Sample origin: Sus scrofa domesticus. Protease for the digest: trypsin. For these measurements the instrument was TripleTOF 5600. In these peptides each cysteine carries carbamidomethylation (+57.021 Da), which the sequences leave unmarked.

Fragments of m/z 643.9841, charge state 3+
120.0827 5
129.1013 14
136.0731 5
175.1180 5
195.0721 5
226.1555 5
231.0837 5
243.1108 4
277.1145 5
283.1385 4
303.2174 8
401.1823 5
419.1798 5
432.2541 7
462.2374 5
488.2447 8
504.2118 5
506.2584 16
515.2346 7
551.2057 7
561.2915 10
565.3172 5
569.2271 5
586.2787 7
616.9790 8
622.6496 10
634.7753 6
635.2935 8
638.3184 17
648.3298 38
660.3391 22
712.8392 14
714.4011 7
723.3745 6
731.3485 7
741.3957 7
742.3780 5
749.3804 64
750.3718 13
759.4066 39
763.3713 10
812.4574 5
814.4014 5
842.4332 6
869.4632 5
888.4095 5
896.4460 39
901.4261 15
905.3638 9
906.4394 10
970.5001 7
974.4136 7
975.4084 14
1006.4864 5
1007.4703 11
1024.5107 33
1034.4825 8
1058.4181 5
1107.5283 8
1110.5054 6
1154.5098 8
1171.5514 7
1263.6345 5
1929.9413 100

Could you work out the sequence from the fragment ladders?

At charge 3+, a precursor m/z of 643.9841 gives a neutral mass of 1928.930 Da.

y series read C-terminus first; origin at water plus a proton (19.018):
y1 175.1180: +156.1002 = R
y2 303.2174: +128.0994 = K
y3 432.2541: +129.0367 = E
y4 561.2915: +129.0374 = E
y5 648.3298: +87.0383 = S
y6 749.3804: +101.0506 = T
y7 896.4460: +147.0656 = F
y8 1024.5107: +128.0647 = Q
y9 1171.5514: +147.0407 = M(+15.99)
The whole peptide (MH+) lies 758.39 above the last y ion, matching unidentified residues

b series, reading in from the N-terminus, initial value a proton (1.007):
b 506.2584: +505.2511 = unidentified residues
b 660.3391: +154.0807 = a mass that would fit G + P
b 759.4066: +99.0675 = V
b 906.4394: +147.0328 = M(+15.99)
b 1034.4825: +128.0431 = Q

What the steps support is (505.2511 Da)(154.0807 Da)VM[+15.9949]QFTSEEKR; they leave the rest open.

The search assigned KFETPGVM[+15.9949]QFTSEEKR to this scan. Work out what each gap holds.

Gap 505.2511 -> KFET (505.254)
Gap 154.0807 -> PG (154.074)
The peptide's calculated mass is 1928.930 Da.

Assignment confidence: 0.99
Peak labels: 1929.9413 (prec), 749.3804 (y6), 759.4066 (b7), 896.4460 (y7), 648.3298 (y5), 1024.5107 (y8), 660.3391 (b6), 638.3184 (prec-NH3 3+), 506.2584 (b4), 901.4261 (y15 2+), 712.8392 (y12 2+), 1007.4703 (y8-NH3), 906.4394 (b8), 622.6496 (prec-CH4SO 3+), 763.3713 (y13 2+), 561.2915 (y4), 1034.4825 (b9), 303.2174 (y2), 1154.5098 (y9-NH3), 488.2447 (b4-H2O), 970.5001 (b9-CH4SO), 1171.5514 (y9), 432.2541 (y3), 586.2787 (y9 2+), 741.3957 (b7-H2O), 742.3780 (b7-NH3), 120.0827 (imm. F), 1006.4864 (y8-H2O), 1263.6345 (y11-CH4SO), 401.1823 (internal-PGVM[+15.9949]), 175.1180 (y1)